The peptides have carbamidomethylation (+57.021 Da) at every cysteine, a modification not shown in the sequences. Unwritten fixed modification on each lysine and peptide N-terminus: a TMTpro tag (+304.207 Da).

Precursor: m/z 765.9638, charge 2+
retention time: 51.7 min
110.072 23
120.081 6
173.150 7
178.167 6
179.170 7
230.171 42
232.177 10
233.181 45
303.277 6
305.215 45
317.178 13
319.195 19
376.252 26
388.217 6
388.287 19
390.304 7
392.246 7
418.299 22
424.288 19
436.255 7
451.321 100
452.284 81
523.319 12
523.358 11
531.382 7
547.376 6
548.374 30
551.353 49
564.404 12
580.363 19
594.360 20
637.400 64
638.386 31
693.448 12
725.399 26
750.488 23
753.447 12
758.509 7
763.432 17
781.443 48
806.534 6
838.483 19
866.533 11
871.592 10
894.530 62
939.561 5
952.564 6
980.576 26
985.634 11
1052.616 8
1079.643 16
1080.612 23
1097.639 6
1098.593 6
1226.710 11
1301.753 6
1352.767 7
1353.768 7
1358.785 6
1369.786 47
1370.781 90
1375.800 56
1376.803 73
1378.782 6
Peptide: FVSE(me)LWK - 90%
Calculated mass: 1529.9103 Da; Precursor mass error: +1.8 ppm; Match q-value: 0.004; Species: Homo sapiens; Stretches of unproven order: none
Annotated peaks: 451.321 = y1 | 452.284 = b1 | 637.400 = y2 | 894.530 = b5 | 551.353 = b2 | 781.443 = b4 | 305.215 = tag ion | 638.386 = b3 | 980.576 = y5 | 1080.612 = b6 | 750.488 = y3 | 424.288 = a1 | 763.432 = b4-H2O | 1079.643 = y6 | 753.447 = a4 | 866.533 = a5 | 523.358 = a2 | 1052.616 = a6 | 120.081 = F immonium

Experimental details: The sample was prepared from Homo sapiens. Recorded for this sample: material: cells; health: childhood B cell precursor acute lymphoblastic leukemia; extract: soluble protein after heat treatment; fraction: 57. Digestion enzyme: trypsin. The instrument was Q Exactive HF, and the fragmentation method was HCD.